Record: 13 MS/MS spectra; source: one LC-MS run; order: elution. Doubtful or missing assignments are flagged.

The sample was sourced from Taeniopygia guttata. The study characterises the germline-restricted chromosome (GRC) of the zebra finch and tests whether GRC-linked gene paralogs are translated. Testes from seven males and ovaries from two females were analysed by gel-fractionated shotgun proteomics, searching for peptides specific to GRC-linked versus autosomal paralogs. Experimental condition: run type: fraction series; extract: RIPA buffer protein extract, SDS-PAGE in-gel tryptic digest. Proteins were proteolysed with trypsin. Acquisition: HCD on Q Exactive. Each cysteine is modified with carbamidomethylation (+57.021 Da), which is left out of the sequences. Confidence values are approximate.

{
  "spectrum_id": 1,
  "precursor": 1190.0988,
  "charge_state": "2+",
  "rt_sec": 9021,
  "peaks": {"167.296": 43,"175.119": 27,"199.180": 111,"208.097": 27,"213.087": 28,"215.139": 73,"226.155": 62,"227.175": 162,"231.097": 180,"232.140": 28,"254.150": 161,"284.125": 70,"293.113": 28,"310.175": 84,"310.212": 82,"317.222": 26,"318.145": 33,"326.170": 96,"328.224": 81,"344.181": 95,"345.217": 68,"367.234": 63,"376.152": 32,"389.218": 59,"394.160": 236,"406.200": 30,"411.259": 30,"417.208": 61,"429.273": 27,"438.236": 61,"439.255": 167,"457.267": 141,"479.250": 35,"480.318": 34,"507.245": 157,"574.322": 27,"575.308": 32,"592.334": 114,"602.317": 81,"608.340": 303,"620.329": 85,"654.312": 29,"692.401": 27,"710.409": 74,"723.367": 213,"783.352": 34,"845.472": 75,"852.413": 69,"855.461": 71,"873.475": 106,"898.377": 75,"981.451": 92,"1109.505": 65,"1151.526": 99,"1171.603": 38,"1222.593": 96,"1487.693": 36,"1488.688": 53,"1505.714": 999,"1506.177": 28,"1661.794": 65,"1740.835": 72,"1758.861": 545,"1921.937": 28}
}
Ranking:
#1 LLTEYPGVPADIQEEN[+0.9840]GIQYK at M+1 (0.90)
Protein: Dihydrofolate reductase (DHFR, H0Z9R7)
Residues the ladder does not order: G7-V8, P9-D11, G17-I18, Y20-K21
Annotated peaks:
y_2 +YK 310.175
y_3 +Q 438.236
y_5 +GI 608.340
y_6 +N[+0.9840] 723.367
y_7 +E 852.413
y_8 +E 981.451
y_9 +Q 1109.505
y_10 +I 1222.593
y_13 +PAD 1505.714
y_15 +GV 1661.794
y_16 +P 1758.861
y_17 +Y 1921.937
b_2 +LL 227.175
b_3 +T 328.224
b_4 +E 457.267
b_5 +Y 620.329
b_8 +PGV 873.475
y_13-H2O 1487.693
y_13-NH3 1488.688
y_16-H2O 1740.835
b_3-H2O 310.212
b_4-H2O 439.255
b_5-H2O 602.317
b_8-H2O 855.461
a_2 199.180
a_4 429.273
a_5 592.334
a_8 845.472
int TE-H2O 213.087
int LT 215.139
int TE 231.097
int PGV 254.150
int PAD 284.125
int EY 293.113
int YPG 318.145
int LTE-H2O 326.170
int LTE 344.181
int TEY-H2O 376.152
int TEY 394.160
int LTEY 507.245
int PADIQE 654.312

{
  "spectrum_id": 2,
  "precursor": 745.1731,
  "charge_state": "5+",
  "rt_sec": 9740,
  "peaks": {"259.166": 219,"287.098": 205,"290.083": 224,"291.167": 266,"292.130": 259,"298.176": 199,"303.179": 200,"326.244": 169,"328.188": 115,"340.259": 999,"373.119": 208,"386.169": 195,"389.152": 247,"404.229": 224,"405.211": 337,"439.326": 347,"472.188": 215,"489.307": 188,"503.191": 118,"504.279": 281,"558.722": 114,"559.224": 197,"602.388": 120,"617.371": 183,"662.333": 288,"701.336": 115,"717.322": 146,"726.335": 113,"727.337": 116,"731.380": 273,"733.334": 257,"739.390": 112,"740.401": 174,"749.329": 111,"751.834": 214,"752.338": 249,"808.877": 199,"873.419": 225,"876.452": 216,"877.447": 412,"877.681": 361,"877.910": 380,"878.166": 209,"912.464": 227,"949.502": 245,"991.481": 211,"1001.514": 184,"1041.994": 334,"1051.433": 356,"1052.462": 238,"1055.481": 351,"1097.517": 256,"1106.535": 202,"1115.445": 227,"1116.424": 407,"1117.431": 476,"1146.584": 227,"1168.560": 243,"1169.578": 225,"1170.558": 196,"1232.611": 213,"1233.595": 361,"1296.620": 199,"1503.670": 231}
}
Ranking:
#1 VLDGMSVVHSIELQQTDEHDRPLQDCVIVNSGK at M+3 (0.70)
#2 VLDGMSVVHSIELQQ[+0.9840]TDEHDRPLQDCVIVNSGK at M+2 (0.10)
#3 something unlisted (0.20)
A deamidated peptide is hard to tell from a heavier isotope of the unmodified one.
Protein: Peptidyl-prolyl cis-trans isomerase (PPIC, B5KFI6)
Annotated peaks, taking the likeliest candidate:
y_3 +SGK 291.167
y_4 +N 405.211
y_5 +V 504.279
y_6 +I 617.371
y_8 +CV 876.452
y_9 +D 991.481
y_11 +LQ 1232.611
y_18^2 1041.994
y_31^3 1169.578
b_3 +VLD 328.188
y_19-NH3^2 1097.517

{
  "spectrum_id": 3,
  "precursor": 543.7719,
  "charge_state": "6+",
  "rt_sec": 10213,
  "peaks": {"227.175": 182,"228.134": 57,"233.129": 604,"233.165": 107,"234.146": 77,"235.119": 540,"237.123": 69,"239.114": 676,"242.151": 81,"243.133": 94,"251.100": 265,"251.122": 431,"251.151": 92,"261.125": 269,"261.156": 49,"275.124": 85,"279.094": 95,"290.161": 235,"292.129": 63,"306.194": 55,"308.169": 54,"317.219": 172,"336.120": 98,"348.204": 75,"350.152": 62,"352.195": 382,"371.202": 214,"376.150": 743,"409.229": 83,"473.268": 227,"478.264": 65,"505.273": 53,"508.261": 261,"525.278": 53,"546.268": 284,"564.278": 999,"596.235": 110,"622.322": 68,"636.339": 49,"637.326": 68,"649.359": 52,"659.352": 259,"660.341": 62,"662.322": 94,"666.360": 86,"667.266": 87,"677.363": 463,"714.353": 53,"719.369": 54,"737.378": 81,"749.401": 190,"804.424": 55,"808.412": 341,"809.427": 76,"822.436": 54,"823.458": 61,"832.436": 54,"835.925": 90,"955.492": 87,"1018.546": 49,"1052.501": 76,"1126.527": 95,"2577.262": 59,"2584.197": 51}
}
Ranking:
#1 HTLPDLPYDYGALEPHINAEIM[+15.9949]QLHHSK at M+2 (0.90)
Residues the ladder does not order: H1-T2, P4-D5, P7-D9, Y10-E14, H16-I17, N18-E20, I21-M22, Q23-L24, S27-K28
Annotated peaks:
y_2 +SK 234.146
y_3 +H 371.202
y_4 +H 508.261
y_6 +QL 749.401
y_8^2 +IM[+15.9949] 505.273
y_11^2 +NAE 662.322
y_13^3 +HI 525.278
y_14^2 +P 835.925
b_2 +HT 239.114
b_3 +L 352.195
b_5 +PD 564.278
b_6 +L 677.363
b_9 +PYD 1052.501
y_8-CH4SO^2 473.268
b_5-H2O 546.268
b_6-H2O 659.352
int GAL 242.151
int YGA 292.129
int DYG 336.120
int PHI 348.204
int PYD 376.150
int PYDYG 596.235

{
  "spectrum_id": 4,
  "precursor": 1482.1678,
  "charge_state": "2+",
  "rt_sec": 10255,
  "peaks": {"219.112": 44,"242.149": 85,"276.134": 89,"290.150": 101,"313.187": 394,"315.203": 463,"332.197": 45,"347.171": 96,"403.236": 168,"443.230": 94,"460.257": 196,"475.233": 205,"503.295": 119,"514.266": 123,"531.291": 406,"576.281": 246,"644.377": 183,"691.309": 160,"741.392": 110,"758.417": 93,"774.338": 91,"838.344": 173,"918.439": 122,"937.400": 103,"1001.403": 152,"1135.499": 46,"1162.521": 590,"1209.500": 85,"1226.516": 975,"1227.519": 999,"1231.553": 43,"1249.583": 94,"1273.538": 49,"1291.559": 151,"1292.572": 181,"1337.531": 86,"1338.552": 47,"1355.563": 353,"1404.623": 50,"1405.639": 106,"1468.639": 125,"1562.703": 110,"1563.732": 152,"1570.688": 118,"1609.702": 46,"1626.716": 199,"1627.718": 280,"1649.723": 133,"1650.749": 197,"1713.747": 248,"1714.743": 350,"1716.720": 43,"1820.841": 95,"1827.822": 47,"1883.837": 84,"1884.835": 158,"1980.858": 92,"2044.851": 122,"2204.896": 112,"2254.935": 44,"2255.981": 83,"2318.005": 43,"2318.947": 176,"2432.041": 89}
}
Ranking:
#1 ALQFALNCCGLSGTIEPQYM[+15.9949]DTCPAK at M+2 (0.90)
#2 ALQFALNCCGLSGTIEPQ[+0.9840]YM[+15.9949]DTCPAK at M+1 (0.05)
A deamidated peptide is hard to tell from a heavier isotope of the unmodified one.
Residues the ladder does not order: A1-Q3, G13-T14, P17-Q18, P24-K26
Annotated peaks, taking the likeliest candidate:
y_3 +PAK 315.203
y_4 +C 475.233
y_5 +T 576.281
y_6 +D 691.309
y_7 +M[+15.9949] 838.344
y_8 +Y 1001.403
y_10 +PQ 1226.516
y_11 +E 1355.563
y_12 +I 1468.639
y_14 +GT 1626.716
y_15 +S 1713.747
y_17 +GL 1883.837
b_3 +ALQ 313.187
b_4 +F 460.257
b_5 +A 531.291
b_6 +L 644.377
b_7 +N 758.417
b_8 +C 918.439
b_10 +CG 1135.499
y_10-CH4SO 1162.521
y_10-NH3 1209.500
y_11-CH4SO 1291.559
y_14-NH3 1609.702
b_4-NH3 443.230
b_5-NH3 514.266
b_7-NH3 741.392
b_11-NH3 1231.553
a_5 503.295
int FA 219.112
int LQ 242.149
int QF 276.134
int FAL 332.197
int QFA 347.171
y_10 isotope 1227.519
y_11-CH4SO isotope 1292.572
y_14 isotope 1627.718
y_15 isotope 1714.743
y_17 isotope 1884.835

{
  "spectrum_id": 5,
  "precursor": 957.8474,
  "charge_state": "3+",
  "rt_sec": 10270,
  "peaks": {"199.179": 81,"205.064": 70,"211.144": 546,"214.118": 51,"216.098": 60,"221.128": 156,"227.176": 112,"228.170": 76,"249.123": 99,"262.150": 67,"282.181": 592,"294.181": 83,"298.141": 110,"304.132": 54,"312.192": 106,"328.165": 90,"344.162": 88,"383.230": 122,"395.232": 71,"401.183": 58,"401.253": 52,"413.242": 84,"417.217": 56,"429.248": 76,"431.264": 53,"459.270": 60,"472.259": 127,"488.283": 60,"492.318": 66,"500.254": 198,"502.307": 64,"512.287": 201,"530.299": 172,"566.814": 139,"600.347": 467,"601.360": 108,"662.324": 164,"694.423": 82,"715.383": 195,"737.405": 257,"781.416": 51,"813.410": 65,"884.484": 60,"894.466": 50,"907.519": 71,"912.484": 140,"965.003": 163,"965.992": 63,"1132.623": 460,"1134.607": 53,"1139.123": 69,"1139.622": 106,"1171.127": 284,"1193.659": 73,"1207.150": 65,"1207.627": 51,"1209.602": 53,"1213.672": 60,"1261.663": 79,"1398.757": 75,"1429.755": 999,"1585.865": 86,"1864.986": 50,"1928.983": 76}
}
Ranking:
#1 FTPLAPITTPVM[+15.9949]GVPAEPQGIHPQLSR at M+1 (0.85)
#2 something unlisted (0.15)
Protein: Protein transport protein Sec31A (SEC31B, H0ZBD3)
Residues the ladder does not order: F1-T2, P3-A5, P6-T9, P10-V14, P15-A16, P18-Q19, G20-I21, P23-L25, S26-R27
Annotated peaks:
y_2 +SR 262.150
y_5 +PQL 600.347
y_6 +H 737.405
y_8 +GI 907.519
y_10 +PQ 1132.623
y_10^2 566.814
y_11 +E 1261.663
y_13 +PA 1429.755
y_13^2 715.383
y_18 1928.983
y_18^2 965.003
y_22^2 1171.127
b_2 +FT 249.123
b_5 +PLA 530.299
y_22-CH4SO^2 1139.123
b_3-H2O 328.165
b_5-H2O 512.287
a_2 221.128
int M[+15.9949]G 205.064
int PL 211.144
int PLA 282.181
int TPL-H2O 294.181
int PAE 298.141
int VM[+15.9949]G 304.132
int TPL 312.192
int PVM[+15.9949] 344.162
int TPLA 383.230
int PVM[+15.9949]G 401.183
int PITT 413.242
int PLAPI 492.318
int PVM[+15.9949]GV 500.254
y_22-CH4SO^2 isotope 1139.622

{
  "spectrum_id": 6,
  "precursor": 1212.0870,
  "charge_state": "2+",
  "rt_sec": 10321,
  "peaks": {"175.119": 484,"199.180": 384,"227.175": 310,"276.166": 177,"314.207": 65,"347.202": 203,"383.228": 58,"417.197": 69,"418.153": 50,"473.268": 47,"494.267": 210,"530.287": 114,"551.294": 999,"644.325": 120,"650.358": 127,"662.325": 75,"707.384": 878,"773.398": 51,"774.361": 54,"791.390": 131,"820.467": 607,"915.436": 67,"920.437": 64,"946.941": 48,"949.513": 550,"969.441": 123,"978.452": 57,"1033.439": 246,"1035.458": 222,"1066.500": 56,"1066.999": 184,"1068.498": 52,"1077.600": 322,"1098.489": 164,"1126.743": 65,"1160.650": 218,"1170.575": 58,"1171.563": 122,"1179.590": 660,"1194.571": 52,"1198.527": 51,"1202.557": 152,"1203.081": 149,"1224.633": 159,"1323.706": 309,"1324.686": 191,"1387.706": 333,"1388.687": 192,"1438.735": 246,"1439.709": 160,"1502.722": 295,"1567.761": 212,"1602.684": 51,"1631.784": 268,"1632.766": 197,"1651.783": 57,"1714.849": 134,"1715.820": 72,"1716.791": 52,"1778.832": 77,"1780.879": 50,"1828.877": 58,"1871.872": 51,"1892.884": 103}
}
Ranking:
#1 LLSSENFEDYM[+15.9949]KELGVGFATR at M+1 (0.99)
Protein: Fatty acid binding protein 4 (LOC100223994, H0ZN48)
Residues the ladder does not order: S4-E5
Annotated peaks:
y_1 +R 175.119
y_2 +T 276.166
y_3 +A 347.202
y_4 +F 494.267
y_5 +G 551.294
y_6 +V 650.358
y_7 +G 707.384
y_8 +L 820.467
y_9 +E 949.513
y_10 +K 1077.600
y_11 +M[+15.9949] 1224.633
y_12 +Y 1387.706
y_13 +D 1502.722
y_14 +E 1631.784
y_15 +F 1778.832
y_16 +N 1892.884
y_16^2 946.941
y_19^2 +SSE 1098.489
b_2 +LL 227.175
b_3 +S 314.207
b_5 +SE 530.287
b_6 +N 644.325
b_7 +F 791.390
b_8 +E 920.437
b_9 +D 1035.458
b_10 +Y 1198.527
b_13 +M[+15.9949]KE 1602.684
b_16 +LGV 1871.872
y_12-CH4SO 1323.706
y_13-CH4SO 1438.735
y_15-CH4SO 1714.849
y_16-CH4SO 1828.877
y_19-CH4SO^2 1066.500
b_4-H2O 383.228
b_7-H2O 773.398
b_7-NH3 774.361
b_14-CH4SO 1651.783
a_2 199.180
p-CH4SO^2 1179.590
p-H2O^2 1202.557
p-NH3^2 1203.081
int LSSE 417.197
int SSEN 418.153
y_19-CH4SO^2 isotope 1066.999

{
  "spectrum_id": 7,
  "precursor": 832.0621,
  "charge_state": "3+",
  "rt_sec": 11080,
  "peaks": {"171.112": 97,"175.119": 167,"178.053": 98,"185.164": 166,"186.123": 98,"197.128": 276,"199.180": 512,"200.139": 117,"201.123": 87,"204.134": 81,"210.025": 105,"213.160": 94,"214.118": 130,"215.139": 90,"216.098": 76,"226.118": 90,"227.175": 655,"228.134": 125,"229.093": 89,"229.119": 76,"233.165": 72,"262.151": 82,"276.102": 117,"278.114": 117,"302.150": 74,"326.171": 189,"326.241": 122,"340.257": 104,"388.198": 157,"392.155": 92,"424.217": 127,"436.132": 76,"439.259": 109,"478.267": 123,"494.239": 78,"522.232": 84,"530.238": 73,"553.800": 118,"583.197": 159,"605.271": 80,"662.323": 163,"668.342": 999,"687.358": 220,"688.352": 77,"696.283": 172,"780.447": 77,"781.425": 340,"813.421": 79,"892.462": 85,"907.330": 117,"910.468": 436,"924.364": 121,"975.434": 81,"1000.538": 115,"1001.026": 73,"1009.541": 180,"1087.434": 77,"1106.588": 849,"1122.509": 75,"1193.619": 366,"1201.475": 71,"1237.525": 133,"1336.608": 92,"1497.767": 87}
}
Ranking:
#1 AGM[+15.9949]CFINNYNVSPVELPFGGYK at M+1 (0.98)
Protein: Aldehyde dehydrogenase 9 family member A1 (ALDH9A1, H1A3Y9)
Residues the ladder does not order: A1-M3, P17-F18, G19-K22
Annotated peaks:
y_4 424.217
y_6 +PF 668.342
y_7 +L 781.425
y_8 +E 910.468
y_9 +V 1009.541
y_10 +P 1106.588
y_10^2 553.800
y_11 +S 1193.619
b_3 +AGM[+15.9949] 276.102
b_4 +C 436.132
b_5 +F 583.197
b_6 +I 696.283
b_8 +NN 924.364
b_9 +Y 1087.434
b_10 +N 1201.475
y_8-H2O 892.462
int NV-CO 186.123
int PV 197.128
int IN-CO 200.139
int VE-CO 201.123
int NV 214.118
int IN 228.134
int NN 229.093
int VE 229.119
int NY 278.114
int PFG 302.150
int PVE 326.171
int NNY 392.155
int PFGGY 522.232

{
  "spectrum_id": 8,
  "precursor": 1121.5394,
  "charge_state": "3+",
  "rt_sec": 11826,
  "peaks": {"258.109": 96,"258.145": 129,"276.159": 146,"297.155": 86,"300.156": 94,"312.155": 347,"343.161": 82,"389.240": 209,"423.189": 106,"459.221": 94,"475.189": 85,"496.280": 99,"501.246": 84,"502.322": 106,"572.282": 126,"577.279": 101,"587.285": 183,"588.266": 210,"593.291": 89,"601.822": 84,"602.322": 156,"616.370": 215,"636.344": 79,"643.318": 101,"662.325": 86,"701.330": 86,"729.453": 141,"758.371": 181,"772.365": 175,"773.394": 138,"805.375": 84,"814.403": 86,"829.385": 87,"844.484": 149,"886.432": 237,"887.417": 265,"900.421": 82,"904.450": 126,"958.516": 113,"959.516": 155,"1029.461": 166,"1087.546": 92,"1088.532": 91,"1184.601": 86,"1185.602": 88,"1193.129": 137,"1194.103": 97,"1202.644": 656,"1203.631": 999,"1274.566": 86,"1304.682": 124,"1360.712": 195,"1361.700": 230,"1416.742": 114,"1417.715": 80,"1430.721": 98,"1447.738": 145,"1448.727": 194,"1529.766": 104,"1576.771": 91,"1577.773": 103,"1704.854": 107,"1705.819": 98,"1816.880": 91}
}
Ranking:
#1 GLEPVDFQPQAGFAAEGAESGTPFN[+0.9840]DINLLEK (0.90)
Protein: CXXC motif containing zinc binding protein (CZIB, B5G1B4)
Residues the ladder does not order: G1-E3, P4-V5, D6-F7, P9-E16, G17-A18, P23-F24, E31-K32
Annotated peaks:
y_2 +EK 276.159
y_3 +L 389.240
y_4 +L 502.322
y_5 +N 616.370
y_6 +I 729.453
y_7 +D 844.484
y_8 +N[+0.9840] 959.516
y_10 +PF 1203.631
y_10^2 602.322
y_11 +T 1304.682
y_12 +G 1361.700
y_13 +S 1448.727
y_14 +E 1577.773
y_16 +GA 1705.819
b_3 +GLE 300.156
b_5 +PV 496.280
b_7 +DF 758.371
b_8 +Q 886.432
y_2-H2O 258.145
y_10-H2O 1185.602
y_13-H2O 1430.721
y_17-H2O 1816.880
b_6-H2O 593.291
int AEG 258.109
int PQA 297.155
int PVD 312.155
int DIN 343.161
int FQPQ 501.246
int PQAGFA 572.282
int PVDFQ 587.285
int PFN[+0.9840]DI 588.266

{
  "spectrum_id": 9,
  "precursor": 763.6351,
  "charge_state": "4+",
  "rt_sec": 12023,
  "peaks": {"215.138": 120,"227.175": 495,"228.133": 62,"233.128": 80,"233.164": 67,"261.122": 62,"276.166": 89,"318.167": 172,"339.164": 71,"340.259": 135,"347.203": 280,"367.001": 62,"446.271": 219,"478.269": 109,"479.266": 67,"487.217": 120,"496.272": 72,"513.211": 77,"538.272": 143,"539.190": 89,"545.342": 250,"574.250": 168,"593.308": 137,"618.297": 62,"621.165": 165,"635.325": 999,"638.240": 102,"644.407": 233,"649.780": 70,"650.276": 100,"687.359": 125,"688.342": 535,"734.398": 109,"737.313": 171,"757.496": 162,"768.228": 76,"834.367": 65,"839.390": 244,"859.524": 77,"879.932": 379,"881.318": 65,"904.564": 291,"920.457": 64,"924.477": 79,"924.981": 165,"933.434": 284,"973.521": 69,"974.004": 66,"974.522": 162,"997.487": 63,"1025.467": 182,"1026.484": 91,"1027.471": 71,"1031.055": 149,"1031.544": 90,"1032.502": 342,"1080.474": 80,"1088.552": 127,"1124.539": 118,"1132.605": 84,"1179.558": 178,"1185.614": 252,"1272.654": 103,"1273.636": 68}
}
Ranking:
#1 VPYDDFPVVFLPPYESPPAWVPPHER at M+1 (0.99)
Residues the ladder does not order: V1-F6, F10-L11, P12-E15, P18-W20, P23-R26
Annotated peaks:
y_4 538.272
y_5 +P 635.325
y_5^2 318.167
y_6 +V 734.398
y_9 +PAW 1088.552
y_10 +P 1185.614
y_10^2 593.308
y_11 +S 1272.654
y_15^2 879.932
b_6 737.313
b_7 +P 834.367
b_8 +V 933.434
b_9 +V 1032.502
y_5-NH3 618.297
int PPYE 487.217
int PPYES 574.250
int PYDDF 638.240

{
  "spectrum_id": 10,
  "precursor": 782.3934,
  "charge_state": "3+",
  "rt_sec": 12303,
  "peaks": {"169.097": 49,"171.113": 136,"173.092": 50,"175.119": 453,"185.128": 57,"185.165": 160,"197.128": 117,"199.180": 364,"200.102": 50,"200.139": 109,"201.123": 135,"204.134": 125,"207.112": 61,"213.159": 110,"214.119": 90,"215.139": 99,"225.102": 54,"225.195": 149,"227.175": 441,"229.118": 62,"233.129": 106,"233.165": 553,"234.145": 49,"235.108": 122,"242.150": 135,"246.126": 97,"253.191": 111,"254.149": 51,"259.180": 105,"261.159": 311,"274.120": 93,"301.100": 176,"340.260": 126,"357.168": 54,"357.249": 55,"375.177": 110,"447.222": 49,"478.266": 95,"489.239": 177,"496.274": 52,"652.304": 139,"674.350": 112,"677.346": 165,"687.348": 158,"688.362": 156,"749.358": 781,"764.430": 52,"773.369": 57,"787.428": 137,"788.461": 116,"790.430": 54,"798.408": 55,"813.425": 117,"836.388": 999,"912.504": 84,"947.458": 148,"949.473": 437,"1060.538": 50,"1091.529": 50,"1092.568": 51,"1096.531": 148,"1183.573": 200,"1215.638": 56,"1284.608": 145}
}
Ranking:
#1 LFADAGLVCITSFISPYAQDR at M+1 (0.99)
Protein: 3'-phosphoadenosine 5'-phosphosulfate synthase 1 (PAPSS1, H0Z0I7)
Residues the ladder does not order: L1-F2, A3-D4, A5-L7, A18-D20
Annotated peaks:
y_1 +R 175.119
y_4 +AQD 489.239
y_5 +Y 652.304
y_6 +P 749.358
y_6^2 375.177
y_7 +S 836.388
y_8 +I 949.473
y_9 +F 1096.531
y_10 +S 1183.573
y_11 +T 1284.608
b_2 +LF 261.159
b_4 +AD 447.222
b_7 +AGL 688.362
b_8 +V 787.428
b_9 +C 947.458
b_10 +I 1060.538
a_2 233.165
int GL 171.113
int LV-CO 185.165
int IT-H2O 197.128
int AQ 200.102
int IS 201.123
int SF-CO 207.112
int LV 213.159
int IT 215.139
int SF 235.108
int AGL 242.150
int CI-CO 246.126
int CI 274.120

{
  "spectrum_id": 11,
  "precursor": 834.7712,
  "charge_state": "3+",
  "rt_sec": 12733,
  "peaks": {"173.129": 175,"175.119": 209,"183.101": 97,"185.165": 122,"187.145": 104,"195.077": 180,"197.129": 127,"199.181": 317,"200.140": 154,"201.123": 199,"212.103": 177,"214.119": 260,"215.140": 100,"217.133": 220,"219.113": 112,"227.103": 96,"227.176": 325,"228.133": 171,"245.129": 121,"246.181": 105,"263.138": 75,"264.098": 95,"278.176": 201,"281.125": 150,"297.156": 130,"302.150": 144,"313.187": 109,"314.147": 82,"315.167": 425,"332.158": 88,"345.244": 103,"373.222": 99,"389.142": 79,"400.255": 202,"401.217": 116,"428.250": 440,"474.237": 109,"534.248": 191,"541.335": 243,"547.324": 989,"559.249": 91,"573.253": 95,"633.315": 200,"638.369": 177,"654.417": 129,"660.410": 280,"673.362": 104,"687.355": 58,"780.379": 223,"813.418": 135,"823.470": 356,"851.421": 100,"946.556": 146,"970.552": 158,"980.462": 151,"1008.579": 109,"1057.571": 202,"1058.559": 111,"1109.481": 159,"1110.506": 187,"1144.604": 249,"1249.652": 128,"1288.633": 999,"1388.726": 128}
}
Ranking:
#1 ISNIILGAESDPFSSFYLPGFVK at M+1 (0.99)
Protein: 26S proteasome non-ATPase regulatory subunit 5 (PSMD5, H0Z7Z9)
Residues the ladder does not order: I1-S2, G7-D11, P12-F13, S15-F16, P19-G20, V22-K23
Annotated peaks:
y_2 +VK 246.181
y_3^2 +F 197.129
y_5 +PG 547.324
y_6 +L 660.410
y_7 +Y 823.470
y_9 +SF 1057.571
y_10 +S 1144.604
y_12 +PF 1388.726
b_2 +IS 201.123
b_3 +N 315.167
b_4 +I 428.250
b_5 +I 541.335
b_6 +L 654.417
b_3-H2O 297.156
a_2 173.129
a_4 400.255
int PGF 302.150
int PFS 332.158
int PGFV 401.217

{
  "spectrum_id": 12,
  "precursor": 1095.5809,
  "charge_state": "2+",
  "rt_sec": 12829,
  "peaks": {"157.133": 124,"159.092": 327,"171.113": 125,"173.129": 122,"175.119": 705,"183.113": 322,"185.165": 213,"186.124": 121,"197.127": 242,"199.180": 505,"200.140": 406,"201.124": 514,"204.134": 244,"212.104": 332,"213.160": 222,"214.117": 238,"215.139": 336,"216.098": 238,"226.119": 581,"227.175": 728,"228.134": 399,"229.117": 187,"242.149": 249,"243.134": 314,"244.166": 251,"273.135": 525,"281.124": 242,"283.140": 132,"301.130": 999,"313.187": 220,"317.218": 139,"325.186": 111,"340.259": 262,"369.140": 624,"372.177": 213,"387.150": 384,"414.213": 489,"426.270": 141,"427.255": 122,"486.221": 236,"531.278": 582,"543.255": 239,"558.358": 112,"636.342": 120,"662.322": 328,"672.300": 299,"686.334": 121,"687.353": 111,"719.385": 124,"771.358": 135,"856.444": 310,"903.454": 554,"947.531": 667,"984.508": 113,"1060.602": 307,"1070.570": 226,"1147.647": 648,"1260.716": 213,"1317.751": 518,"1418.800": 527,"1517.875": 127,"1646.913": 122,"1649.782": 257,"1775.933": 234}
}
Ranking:
#1 NWIEEVTGLSIGANFQLGLK at M+1 (0.98)
Protein: Calponin (CNN3, H0Z5D6)
Residues the ladder does not order: N1-W2, G12-F15, Q16-L17, G18-K20
Annotated peaks:
y_3 +GLK 317.218
y_5 +QL 558.358
y_9 947.531
y_10 +I 1060.602
y_11 +S 1147.647
y_12 +L 1260.716
y_13 +G 1317.751
y_14 +T 1418.800
y_15 +V 1517.875
y_16 +E 1646.913
y_17 +E 1775.933
b_2 +NW 301.130
b_3 +I 414.213
b_4 +E 543.255
b_5 +E 672.300
b_6 +V 771.358
a_2 273.135
int IGA 242.149
int IEE 372.177
immonium W 159.092

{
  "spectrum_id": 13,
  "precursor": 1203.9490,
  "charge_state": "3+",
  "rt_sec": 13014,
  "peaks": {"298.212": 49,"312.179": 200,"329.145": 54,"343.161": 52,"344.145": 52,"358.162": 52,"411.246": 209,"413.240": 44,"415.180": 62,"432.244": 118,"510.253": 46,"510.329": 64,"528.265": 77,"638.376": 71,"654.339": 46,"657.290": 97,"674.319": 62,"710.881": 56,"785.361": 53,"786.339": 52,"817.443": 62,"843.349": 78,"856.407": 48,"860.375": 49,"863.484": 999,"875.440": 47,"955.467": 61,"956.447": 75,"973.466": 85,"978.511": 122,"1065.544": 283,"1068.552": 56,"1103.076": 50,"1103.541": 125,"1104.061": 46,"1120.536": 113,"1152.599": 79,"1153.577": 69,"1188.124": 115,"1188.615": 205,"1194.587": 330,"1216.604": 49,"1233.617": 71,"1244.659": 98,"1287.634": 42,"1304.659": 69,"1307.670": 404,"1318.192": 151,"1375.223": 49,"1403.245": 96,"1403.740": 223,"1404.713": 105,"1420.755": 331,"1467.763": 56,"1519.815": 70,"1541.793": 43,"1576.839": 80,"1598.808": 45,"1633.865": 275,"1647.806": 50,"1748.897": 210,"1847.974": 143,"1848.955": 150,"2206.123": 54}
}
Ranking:
#1 ALLDNM[+15.9949]EGLFLAVDEIVDGGVILESDPQQVVHR at M+2 (0.99)
Residues the ladder does not order: A1-L3, N5-M6, D14-E15, P27-Q28, Q29-V30, H32-R33
Annotated peaks:
y_2 +HR 312.179
y_3 +V 411.246
y_5 +QV 638.376
y_7 +PQ 863.484
y_7^2 432.244
y_8 +D 978.511
y_9 +S 1065.544
y_10 +E 1194.587
y_11 +L 1307.670
y_11^2 654.339
y_12 +I 1420.755
y_12^2 710.881
y_13 +V 1519.815
y_14 +G 1576.839
y_15 +G 1633.865
y_15^2 817.443
y_16 +D 1748.897
y_17 +V 1847.974
y_21^2 1152.599
y_22^2 +A 1188.124
y_23^2 +L 1244.659
y_24^2 +F 1318.192
y_26^2 +GL 1403.245
y_27^2 +E 1467.763
b_3 +ALL 298.212
b_4 +D 413.240
b_6 +NM[+15.9949] 674.319
b_8 +EG 860.375
b_9 +L 973.466
b_10 +F 1120.536
b_11 +L 1233.617
b_12 +A 1304.659
b_13 +V 1403.740
b_15 +DE 1647.806
b_5-NH3 510.253
b_6-NH3 657.290
b_7-NH3 786.339
b_8-NH3 843.349
b_9-NH3 956.447
b_11-NH3 1216.604
b_12-NH3 1287.634
int VDGG 329.145
int LDN 343.161
int VDE 344.145
int DEI 358.162
int AVDE 415.180
y_22^2 isotope 1188.615